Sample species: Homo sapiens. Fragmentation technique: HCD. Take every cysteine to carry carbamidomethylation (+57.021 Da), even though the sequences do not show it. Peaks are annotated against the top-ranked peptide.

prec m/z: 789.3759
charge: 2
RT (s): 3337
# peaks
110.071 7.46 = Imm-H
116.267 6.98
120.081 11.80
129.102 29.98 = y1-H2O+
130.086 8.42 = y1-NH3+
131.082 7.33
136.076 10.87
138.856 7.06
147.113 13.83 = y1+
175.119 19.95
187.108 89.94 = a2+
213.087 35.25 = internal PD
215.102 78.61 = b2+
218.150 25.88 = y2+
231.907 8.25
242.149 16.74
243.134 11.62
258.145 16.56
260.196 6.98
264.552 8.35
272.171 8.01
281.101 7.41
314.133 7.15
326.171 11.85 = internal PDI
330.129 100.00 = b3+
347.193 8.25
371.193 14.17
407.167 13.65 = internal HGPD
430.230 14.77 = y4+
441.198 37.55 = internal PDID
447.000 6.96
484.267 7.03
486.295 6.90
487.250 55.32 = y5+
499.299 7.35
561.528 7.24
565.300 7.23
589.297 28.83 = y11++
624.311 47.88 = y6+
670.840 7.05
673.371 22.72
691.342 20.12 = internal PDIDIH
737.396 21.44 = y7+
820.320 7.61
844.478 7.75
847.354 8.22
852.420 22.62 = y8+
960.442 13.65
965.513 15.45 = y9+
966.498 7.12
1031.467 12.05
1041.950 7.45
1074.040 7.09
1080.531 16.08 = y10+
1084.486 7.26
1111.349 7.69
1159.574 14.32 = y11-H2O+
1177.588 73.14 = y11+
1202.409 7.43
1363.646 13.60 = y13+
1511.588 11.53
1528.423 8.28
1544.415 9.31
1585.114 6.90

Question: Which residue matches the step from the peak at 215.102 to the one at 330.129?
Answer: A difference of 115.027 is observed; it matches aspartate (D), residue mass 115.027.

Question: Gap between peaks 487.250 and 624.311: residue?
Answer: The two peaks differ by 137.061; this matches histidine (H), residue mass 137.059.

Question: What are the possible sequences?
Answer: {"DVDAPDIDIHGPDAK": "very high"}

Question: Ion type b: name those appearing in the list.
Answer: b2 and b3.